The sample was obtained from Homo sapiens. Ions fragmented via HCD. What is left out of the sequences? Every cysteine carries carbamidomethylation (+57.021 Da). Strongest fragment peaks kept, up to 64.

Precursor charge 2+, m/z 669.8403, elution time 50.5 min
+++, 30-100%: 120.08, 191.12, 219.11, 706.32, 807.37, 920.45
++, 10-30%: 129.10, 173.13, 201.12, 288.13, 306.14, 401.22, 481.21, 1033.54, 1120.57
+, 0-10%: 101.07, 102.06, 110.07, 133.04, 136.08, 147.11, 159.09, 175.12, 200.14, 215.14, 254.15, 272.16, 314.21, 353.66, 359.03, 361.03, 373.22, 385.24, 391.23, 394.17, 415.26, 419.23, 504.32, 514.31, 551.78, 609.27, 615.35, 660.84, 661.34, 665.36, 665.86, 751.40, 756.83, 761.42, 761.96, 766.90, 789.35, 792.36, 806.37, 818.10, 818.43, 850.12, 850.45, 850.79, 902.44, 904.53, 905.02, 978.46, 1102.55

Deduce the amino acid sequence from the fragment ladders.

The precursor, m/z 669.8403 with charge state 2+, has neutral mass 1337.666 Da.

y-ion series, C-terminus onward, starting at 19.018 (water plus a proton):
y1 147.11: +128.09 = K
y3 394.17: +247.06 = a gap consistent with C(+57.02) + S
y4 481.21: +87.04 = S
y5 609.27: +128.06 = Q
y6 706.32: +97.05 = P
y7 807.37: +101.05 = T
y8 920.45: +113.08 = L/I
y9 1033.54: +113.09 = L/I
y10 1120.57: +87.03 = S
What remains between the final y ion and the whole peptide (MH+)? 218.10 = a gap consistent with A + F

In the b series, reading runs from the N-terminus and begins at a proton (1.007):
b2 219.11: +218.10 = a gap consistent with A + F
b3 306.14: +87.03 = S
b4 419.23: +113.09 = L/I

What the steps support is <gap 218.10>SLLTPQS<gap 247.06>K; they leave the rest open. Mass does not tell L from I, so L stands for either.

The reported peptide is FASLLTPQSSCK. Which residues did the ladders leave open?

- FA: calculated 218.106, observed 218.10
- SC(cam): calculated 247.063, observed 247.06
The whole peptide comes to 1337.665 Da, against 1337.666 measured.

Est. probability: 0.99
What each peak is: 101.07: immonium Q, 120.08: immonium F, 129.10: y(1)-H2O, 133.04: immonium C(cam), 147.11: y(1), 173.13: int SL-CO, 191.12: a(2), 201.12: int SL, 215.14: int LT, 219.11: b(2), 254.15: int ASL-H2O, 272.16: int ASL, 288.13: b(3)-H2O, 306.14: b(3), 314.21: int SLL, 353.66: y(6) 2+, 385.24: int ASLL, 391.23: a(4), 394.17: y(3), 401.22: b(4)-H2O, 415.26: int SLLT, 419.23: b(4), 481.21: y(4), 514.31: b(5)-H2O, 551.78: y(10)-H2O 2+, 609.27: y(5), 615.35: b(6)-H2O, 660.84: precursor-H2O 2+, 661.34: precursor-H2O 2+ M+1, 706.32: y(6), 789.35: y(7)-H2O, 807.37: y(7), 902.44: y(8)-H2O, 920.45: y(8), 1033.54: y(9), 1102.55: y(10)-H2O, 1120.57: y(10)